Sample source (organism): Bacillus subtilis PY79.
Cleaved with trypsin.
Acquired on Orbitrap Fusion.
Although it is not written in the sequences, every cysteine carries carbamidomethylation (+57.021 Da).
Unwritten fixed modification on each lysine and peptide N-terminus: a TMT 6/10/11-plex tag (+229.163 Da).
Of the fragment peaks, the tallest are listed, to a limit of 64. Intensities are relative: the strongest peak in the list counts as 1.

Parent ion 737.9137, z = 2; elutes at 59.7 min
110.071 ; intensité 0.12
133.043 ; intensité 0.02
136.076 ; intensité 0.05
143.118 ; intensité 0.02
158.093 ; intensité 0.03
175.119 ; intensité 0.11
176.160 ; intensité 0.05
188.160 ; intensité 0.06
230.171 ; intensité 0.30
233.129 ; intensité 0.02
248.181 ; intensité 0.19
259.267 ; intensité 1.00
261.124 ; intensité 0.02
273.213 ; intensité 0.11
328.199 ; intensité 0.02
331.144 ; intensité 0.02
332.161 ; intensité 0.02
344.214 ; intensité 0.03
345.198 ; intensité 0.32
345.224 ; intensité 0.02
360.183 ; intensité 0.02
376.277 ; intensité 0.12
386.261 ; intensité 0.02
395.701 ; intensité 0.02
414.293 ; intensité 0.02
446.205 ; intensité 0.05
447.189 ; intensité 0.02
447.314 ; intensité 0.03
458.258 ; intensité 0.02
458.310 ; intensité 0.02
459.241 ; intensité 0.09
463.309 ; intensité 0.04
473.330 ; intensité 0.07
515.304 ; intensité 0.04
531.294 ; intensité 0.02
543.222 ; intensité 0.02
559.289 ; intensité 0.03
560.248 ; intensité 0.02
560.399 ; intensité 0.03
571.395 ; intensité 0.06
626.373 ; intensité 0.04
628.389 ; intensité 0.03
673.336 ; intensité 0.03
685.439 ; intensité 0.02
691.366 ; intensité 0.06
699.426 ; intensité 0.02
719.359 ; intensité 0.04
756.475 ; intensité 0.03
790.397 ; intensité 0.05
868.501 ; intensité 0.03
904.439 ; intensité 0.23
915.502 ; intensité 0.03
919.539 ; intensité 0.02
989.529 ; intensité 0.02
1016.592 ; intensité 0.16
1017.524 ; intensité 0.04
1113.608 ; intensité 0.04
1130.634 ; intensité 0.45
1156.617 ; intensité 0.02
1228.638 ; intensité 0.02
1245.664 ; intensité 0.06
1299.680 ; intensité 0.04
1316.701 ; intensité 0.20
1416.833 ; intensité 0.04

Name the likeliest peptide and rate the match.
N[Deamidated]NPYANIIAVR
Probability: 0.99

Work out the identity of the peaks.
136.08 (immonium Y); 158.09 (y1-17); 175.12 (y1); 230.17 (tag ion); 328.20 (y3-17); 332.16 (int. PYA); 345.20 (b1); 345.22 (y3); 446.21 (int. NPYA); 458.31 (y4); 459.24 (b2); 559.29 (int. PYANI); 571.40 (y5); 685.44 (y6); 691.37 (a4); 719.36 (b4); 756.48 (y7); 790.40 (b5); 904.44 (b6); 919.54 (y8); 989.53 (a7); 1016.59 (y9); 1017.52 (b7); 1113.61 (y10-17); 1130.63 (y10)

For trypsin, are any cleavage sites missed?
No missed cleavages.

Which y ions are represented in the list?
y1, y3, y4, y5, y6, y7, y8, y9 and y10.